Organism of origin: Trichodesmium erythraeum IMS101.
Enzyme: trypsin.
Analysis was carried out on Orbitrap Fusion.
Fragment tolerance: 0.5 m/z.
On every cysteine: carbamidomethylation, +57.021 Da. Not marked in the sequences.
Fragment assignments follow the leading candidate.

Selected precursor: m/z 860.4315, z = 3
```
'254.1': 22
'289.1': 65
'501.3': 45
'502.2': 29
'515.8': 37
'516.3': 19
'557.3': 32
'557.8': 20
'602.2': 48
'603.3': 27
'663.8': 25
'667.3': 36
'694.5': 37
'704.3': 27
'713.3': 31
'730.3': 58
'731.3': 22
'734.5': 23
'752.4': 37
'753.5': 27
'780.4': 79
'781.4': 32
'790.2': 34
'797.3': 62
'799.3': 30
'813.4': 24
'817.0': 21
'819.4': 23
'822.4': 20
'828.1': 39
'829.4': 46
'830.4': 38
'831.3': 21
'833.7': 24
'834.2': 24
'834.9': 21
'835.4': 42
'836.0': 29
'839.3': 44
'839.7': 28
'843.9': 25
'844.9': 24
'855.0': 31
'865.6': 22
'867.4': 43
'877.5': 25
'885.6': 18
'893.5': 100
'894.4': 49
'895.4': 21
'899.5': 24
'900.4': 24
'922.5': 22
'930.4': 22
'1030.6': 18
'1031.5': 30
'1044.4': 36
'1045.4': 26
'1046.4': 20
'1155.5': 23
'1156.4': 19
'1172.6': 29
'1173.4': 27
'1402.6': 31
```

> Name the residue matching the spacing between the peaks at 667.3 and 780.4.
The residue matching the gap of 113.1 is leucine or isoleucine (L/I), residue mass 113.1.

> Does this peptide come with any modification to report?
Yes, as follows: oxidation on M9.

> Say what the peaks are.
y3+ (289.1) | y5+ (501.3) | y6+ (602.2) | y7+ (730.3) | y8+ (829.4) | y9+ (930.4) | y10+ (1044.4) | y11+ (1172.6) | y13+ (1402.6) | y15++ (843.9) | y16++ (900.4) | y21+++ (822.4) | b5+ (667.3) | b6+ (780.4) | b7+ (893.5) | b8+ (1030.6) | b8++ (515.8) | b11++ (704.3) | y7-NH3+ (713.3) | b2-NH3+ (254.1) | y20++ or y11-NH3+ (1155.5) | y7+ M+1 (731.3) | b6+ M+1 (781.4) | b7+ M+1 (894.4) | y10+ M+1 (1045.4) | y11+ M+1 (1173.4)

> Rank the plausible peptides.
NRPWLILHM(+15.99)TEQNTVQTPDGGR (high)

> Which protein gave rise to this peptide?
DUF5331 domain-containing protein (Tery_1531, Q115L2), residues 22 to 43.